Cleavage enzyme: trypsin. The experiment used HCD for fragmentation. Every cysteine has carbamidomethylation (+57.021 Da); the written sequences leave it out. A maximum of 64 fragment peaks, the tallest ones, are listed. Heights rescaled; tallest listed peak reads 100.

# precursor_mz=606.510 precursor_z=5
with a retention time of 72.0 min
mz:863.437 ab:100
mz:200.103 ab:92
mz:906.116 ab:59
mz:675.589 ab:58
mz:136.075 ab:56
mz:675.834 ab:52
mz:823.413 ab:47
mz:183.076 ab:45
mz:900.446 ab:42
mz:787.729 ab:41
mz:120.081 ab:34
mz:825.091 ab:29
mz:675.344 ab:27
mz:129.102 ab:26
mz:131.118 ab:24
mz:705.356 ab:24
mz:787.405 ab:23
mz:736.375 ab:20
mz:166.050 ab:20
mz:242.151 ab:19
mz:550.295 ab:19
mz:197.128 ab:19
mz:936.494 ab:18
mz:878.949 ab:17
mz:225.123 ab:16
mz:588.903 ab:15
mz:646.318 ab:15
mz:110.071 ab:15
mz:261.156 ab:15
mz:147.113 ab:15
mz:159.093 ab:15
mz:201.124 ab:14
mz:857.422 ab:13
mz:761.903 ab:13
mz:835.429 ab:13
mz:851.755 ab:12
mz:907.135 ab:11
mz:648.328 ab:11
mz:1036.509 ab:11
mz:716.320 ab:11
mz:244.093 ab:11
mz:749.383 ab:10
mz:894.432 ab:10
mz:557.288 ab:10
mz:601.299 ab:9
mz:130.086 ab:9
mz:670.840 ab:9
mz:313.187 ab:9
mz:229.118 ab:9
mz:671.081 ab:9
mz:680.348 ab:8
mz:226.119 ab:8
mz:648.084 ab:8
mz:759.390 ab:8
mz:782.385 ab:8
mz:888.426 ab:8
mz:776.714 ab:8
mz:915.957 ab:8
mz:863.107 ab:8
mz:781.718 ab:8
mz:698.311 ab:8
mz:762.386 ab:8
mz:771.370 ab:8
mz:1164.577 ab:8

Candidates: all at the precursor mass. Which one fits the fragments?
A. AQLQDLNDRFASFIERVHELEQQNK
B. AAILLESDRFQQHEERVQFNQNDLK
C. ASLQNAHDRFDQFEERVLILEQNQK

Candidate A, AQLQDLNDRFASFIERVHELEQQNK. Tally of matched b and y ions: 19 for A, 1 for B and 3 for C.

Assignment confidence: 0.99
Ions assigned: 863.437 y21³⁺, 200.103 b2, 906.116 y22³⁺, 183.076 b2-NH3, 120.081 immonium F, 825.091 y20³⁺, 129.102 y1-H2O, 705.356 y11²⁺, 787.405 y19³⁺, 242.151 int(QL), 878.949 y14²⁺, 646.318 y5, 110.071 immonium H, 261.156 y2, 147.113 y1, 201.124 int(DL-CO), 761.903 y12²⁺, 835.429 y13²⁺, 1036.509 b9-H2O, 244.093 int(QD), 749.383 y18³⁺, 557.288 y13³⁺, 601.299 b10²⁺, 130.086 y1-NH3, 313.187 b3, 229.118 int(DL), 680.348 b12²⁺, 759.390 y6, 888.426 y7